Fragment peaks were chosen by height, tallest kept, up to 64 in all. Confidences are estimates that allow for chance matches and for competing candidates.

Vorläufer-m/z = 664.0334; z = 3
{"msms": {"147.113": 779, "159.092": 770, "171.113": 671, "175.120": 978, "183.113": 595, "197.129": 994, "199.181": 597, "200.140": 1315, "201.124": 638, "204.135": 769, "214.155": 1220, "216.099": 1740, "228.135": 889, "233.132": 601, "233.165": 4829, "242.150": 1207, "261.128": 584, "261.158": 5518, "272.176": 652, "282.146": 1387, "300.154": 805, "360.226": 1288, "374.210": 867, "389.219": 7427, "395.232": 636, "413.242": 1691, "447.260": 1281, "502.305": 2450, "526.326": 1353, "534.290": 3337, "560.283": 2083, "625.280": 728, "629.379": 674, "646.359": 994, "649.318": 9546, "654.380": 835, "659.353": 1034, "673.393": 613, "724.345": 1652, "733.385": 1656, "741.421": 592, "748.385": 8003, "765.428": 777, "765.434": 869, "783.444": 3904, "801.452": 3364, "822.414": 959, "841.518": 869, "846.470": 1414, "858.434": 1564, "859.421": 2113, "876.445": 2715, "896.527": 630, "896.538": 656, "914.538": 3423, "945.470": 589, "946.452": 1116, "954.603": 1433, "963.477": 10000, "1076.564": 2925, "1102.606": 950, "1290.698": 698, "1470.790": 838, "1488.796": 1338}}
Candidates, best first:
1. FIQIPTTLLSQVDSSVGGK (confident)
Precursor error: +0.1 ppm
Intensity explained: 78%
Bond coverage: 15 of 18
Precursor neutral mass: 1989.078 Da
Labelled peaks: 147.11 is y1, 183.11 is int(LS-H2O), 200.14 is int(QV-CO), 201.12 is int(LS), 204.14 is y2, 214.16 is int(IQ-CO), 216.10 is int(SQ), 228.14 is int(QV), 233.17 is a2, 242.15 is int(IQ), 261.16 is b2, 282.15 is int(PTT-H2O), 300.15 is int(PTT), 360.23 is y4, 389.22 is b3, 413.24 is int(IPTT), 447.26 is y5, 502.31 is b4, 526.33 is int(PTTLL), 534.29 is y6, 649.32 is y7, 748.39 is y8, 783.44 is b7-H2O, 801.45 is b7, 858.43 is y9-H2O, 859.42 is y9-NH3, 876.45 is y9, 896.53 is b8-H2O, 914.54 is b8, 945.47 is y10-H2O, 946.45 is y10-NH3, 963.48 is y10, 1076.56 is y11, 1290.70 is y13, 1470.79 is y15-H2O, 1488.80 is y15

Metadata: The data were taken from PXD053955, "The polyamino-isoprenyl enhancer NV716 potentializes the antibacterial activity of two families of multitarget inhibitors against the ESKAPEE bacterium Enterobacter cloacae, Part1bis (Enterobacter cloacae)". The sample originates from Enterobacter cloacae. Conditions of this sample: strain: ATCC 23355; material: cell lysate; extract: streptavidin enrichment of click-labelled proteins. Protease for the digest: trypsin. The instrument used was Q Exactive Plus. Charge deconvolution was applied to those fragments whose charge was readable.